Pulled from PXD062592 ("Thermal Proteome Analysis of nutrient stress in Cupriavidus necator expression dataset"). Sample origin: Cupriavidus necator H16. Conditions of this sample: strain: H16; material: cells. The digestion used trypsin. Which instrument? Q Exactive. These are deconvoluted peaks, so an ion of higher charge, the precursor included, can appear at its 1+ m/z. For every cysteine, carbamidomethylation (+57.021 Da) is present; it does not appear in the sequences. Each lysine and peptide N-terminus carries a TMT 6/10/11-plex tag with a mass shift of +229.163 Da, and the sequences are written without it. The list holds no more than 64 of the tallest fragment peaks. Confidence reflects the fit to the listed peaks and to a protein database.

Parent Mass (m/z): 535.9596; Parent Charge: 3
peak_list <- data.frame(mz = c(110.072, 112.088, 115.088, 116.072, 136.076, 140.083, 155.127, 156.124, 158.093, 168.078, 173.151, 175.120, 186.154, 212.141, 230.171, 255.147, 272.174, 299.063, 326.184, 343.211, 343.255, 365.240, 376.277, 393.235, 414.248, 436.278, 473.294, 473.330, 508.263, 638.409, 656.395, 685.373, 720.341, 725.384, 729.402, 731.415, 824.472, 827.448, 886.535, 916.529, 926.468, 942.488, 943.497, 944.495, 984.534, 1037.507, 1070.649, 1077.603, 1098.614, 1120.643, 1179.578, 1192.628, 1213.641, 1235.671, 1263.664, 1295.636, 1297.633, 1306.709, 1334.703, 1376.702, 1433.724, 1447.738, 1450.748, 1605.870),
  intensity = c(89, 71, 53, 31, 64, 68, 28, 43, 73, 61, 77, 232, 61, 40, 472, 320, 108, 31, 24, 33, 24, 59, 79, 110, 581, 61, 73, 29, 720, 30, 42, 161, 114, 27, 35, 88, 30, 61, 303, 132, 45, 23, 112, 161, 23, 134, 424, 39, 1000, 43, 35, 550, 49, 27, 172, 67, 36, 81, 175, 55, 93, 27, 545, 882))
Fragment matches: 175.120: y1, 272.174: y2, 343.211: y3, 414.248: y4, 886.535: y6, 1098.614: y8, 1213.641: y9, 393.235: b1, 508.263: b2, 720.341: b4, 1077.603: b5, 1192.628: b6, 1263.664: b7, 1334.703: b8, 158.093: y1-NH3, 255.147: y2-NH3, 326.184: y3-NH3, 984.534: y7-NH3, 365.240: a1, 1235.671: a7, 1306.709: a8, 1605.870: parent, 473.294: internal DK, 685.373: internal DPDK, 827.448: internal PDKDAA, 112.088: imm. R-NH3, 136.076: imm. Y, 230.171: cleaved tag
Sequence: YDPDKDAAPR
Match confidence: confident
Elemental formula: C65[13C]8H114N16[15N]2O22
Monoisotopic mass: 1604.8564 Da
Mass error: +0.3 ppm
Share of listed intensity explained: 69%
Bond coverage: 8 of 9
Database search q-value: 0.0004
Organism: Cupriavidus necator
Observed mass: 1604.857 Da